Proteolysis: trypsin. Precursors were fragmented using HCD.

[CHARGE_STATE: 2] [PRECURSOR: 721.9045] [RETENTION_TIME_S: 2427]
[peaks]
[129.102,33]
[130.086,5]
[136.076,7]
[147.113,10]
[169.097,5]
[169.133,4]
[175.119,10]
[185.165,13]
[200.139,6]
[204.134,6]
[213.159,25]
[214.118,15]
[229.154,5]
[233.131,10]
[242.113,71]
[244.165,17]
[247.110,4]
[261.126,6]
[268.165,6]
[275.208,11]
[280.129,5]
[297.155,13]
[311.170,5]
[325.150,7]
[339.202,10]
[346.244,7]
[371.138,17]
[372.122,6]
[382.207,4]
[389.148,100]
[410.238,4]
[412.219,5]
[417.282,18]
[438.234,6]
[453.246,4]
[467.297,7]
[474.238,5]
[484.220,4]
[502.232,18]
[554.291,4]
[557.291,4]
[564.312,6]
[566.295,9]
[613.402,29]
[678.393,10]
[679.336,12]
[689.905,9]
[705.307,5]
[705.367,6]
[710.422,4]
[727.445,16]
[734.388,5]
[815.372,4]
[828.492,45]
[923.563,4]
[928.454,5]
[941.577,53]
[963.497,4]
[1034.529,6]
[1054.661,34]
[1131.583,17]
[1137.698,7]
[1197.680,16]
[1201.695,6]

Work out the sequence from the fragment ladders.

At charge 2+, a precursor m/z of 721.9045 gives a neutral mass of 1441.794 Da.

Reading from the C-terminal end, the y series starts at water plus a proton (19.018):
y1 147.113: +128.095 = K
y2 275.208: +128.095 = K
y3 346.244: +71.036 = A
y4 417.282: +71.038 = A
y6 613.402: +196.120 = a gap that could be P + V
y7 727.445: +114.043 = N
y8 828.492: +101.047 = T
y9 941.577: +113.085 = L/I
y10 1054.661: +113.084 = L/I
Taking the last y ion from MH+ leaves 388.14 = a gap of unknown composition

b ions in order from the N-terminus, measured from a proton (1.007):
b? 389.148: +388.141 = a gap of unknown composition
b? 502.232: +113.084 = L/I

Partial sequence: <388.141>LLTN<196.120>AAKK. L = Leu or Ile.

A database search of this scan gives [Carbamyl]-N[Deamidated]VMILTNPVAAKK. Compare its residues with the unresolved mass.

Gap 388.141 -> [Carbamyl]-N[Deamidated]VM (388.142)
Gap 196.120 -> PV (196.121)
Peptide mass: 1441.796 Da (calculated).

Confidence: 99%
Interpreted peaks:
ion	m/z
y(1)-H2O	129.102
y(1)-NH3	130.086
y(1)	147.113
int. AK	200.139
int. PVA	268.165
y(2)	275.208
int. NPV	311.170
int. PVAA	339.202
y(3)	346.244
b(3)-H2O	371.138
b(3)-NH3	372.122
int. NPVA	382.207
b(3)	389.148
int. TNPV	412.219
y(4)	417.282
int. PVAAK	467.297
a(4)	474.238
b(4)-H2O	484.220
b(4)	502.232
y(6)	613.402
y(7)-NH3	710.422
y(7)	727.445
y(8)	828.492
y(9)-H2O	923.563
y(9)	941.577
y(10)	1054.661